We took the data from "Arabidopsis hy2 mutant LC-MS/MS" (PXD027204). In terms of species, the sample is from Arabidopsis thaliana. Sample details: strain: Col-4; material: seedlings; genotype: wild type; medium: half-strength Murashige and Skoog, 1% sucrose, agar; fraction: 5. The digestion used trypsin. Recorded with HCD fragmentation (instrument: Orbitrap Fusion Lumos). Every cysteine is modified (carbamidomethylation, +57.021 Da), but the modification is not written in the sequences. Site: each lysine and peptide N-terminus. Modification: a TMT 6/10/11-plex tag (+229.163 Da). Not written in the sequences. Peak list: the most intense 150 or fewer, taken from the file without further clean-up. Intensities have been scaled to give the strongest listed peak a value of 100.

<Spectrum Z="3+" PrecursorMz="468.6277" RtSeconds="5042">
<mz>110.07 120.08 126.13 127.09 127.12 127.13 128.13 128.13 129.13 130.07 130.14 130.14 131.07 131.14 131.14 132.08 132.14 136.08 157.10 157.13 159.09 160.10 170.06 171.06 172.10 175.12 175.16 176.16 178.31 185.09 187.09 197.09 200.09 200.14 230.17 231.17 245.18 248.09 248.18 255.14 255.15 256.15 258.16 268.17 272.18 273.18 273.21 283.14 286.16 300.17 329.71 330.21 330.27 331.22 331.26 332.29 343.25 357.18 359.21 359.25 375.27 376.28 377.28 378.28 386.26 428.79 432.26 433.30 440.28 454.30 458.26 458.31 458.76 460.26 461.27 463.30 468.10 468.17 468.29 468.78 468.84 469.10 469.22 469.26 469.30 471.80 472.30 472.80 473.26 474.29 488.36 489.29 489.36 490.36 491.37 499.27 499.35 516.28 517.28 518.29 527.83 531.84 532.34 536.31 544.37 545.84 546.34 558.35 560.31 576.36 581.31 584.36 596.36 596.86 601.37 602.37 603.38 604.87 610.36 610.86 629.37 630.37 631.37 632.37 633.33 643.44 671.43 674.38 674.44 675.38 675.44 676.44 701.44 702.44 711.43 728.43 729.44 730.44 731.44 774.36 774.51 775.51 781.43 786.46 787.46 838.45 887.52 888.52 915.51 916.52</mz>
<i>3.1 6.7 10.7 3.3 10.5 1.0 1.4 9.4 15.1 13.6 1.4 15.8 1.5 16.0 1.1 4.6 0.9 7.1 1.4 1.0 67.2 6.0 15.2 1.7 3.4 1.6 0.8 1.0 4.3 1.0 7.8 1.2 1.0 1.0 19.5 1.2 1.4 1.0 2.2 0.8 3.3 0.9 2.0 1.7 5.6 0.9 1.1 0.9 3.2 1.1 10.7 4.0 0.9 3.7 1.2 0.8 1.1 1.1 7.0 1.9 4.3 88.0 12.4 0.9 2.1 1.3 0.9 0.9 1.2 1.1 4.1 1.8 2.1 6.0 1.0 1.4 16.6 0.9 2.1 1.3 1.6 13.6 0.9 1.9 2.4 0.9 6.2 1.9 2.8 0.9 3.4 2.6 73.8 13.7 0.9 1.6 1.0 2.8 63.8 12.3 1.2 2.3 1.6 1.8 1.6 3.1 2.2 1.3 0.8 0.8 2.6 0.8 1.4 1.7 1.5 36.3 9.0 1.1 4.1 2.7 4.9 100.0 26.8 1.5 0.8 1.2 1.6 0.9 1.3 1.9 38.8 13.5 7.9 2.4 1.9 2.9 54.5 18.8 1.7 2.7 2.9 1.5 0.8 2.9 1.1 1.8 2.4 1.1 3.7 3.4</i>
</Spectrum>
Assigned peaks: 126.13 reporter | 127.12 reporter | 127.13 reporter | 128.13 reporter | 128.13 reporter | 129.13 reporter | 130.14 reporter | 130.14 reporter | 131.14 reporter | 131.14 reporter | 132.14 reporter+i | 159.09 immonium W | 160.10 immonium W+i | 230.17 tag ion | 231.17 tag ion+i | 245.18 y2²⁺ | 258.16 int. VW-CO | 272.18 int. WL-CO | 273.18 int. WL-CO+i | 286.16 int. VW | 300.17 int. WL | 329.71 y3-NH3²⁺ | 330.21 y3-NH3²⁺+i | 359.21 b1 | 359.25 y1-NH3 | 376.28 y1 | 377.28 y1+i | 378.28 y1+2i | 432.26 a2 | 460.26 b2 | 461.27 b2+i | 489.29 a3 | 489.36 y2 | 490.36 y2+i | 491.37 y2+2i | 499.27 b3-H2O | 517.28 b3 | 518.29 b3+i | 602.37 a4 | 603.38 a4+i | 630.37 b4 | 631.37 b4+i | 632.37 b4+2i | 675.44 y3 | 676.44 y3+i | 701.44 a5 | 702.44 a5+i | 711.43 b5-H2O | 729.44 b5 | 730.44 b5+i | 731.44 b5+2i | 774.51 y4 | 775.51 y4+i | 887.52 a6 | 888.52 a6+i | 915.51 b6 | 916.52 b6+i
Best hit: ETGIVWLK - 99%
Theoretical neutral mass: 1402.8590 Da | Mass error: +1.6 ppm | Share of listed intensity explained: 77% | Bonds covered: 7 of 7 | Organism: Arabidopsis thaliana | Order taken from the database: none